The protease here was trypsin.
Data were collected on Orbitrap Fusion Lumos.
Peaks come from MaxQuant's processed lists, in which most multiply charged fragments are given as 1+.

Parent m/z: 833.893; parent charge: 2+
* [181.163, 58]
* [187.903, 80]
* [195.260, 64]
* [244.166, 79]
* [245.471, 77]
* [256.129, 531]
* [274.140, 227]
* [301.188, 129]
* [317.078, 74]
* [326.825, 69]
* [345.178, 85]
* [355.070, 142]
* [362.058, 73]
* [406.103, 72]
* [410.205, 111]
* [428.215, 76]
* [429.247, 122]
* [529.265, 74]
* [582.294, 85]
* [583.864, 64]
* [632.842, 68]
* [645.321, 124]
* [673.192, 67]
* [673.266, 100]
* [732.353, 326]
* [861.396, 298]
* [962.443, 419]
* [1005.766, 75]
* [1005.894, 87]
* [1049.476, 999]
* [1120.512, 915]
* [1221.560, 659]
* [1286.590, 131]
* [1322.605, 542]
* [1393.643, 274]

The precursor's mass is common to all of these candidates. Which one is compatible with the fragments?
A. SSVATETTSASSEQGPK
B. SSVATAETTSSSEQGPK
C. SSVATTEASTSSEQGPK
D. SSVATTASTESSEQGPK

SSVATTASTESSEQGPK, listed as D.

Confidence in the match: confident, 99%
Labelled peaks: 1049.476 = y10+, 1120.512 = y11+, 1221.560 = y12+, 1322.605 = y13+, 256.129 = b3-H2O+, 962.443 = y9+, 732.353 = y7+, 861.396 = y8+, 1393.643 = y14+, 274.140 = b3+, 301.188 = y3+, 645.321 = y6+, 429.247 = y4+, 345.178 = b4+, 244.166 = y2+, 428.215 = b5-H2O+, 529.265 = b6-H2O+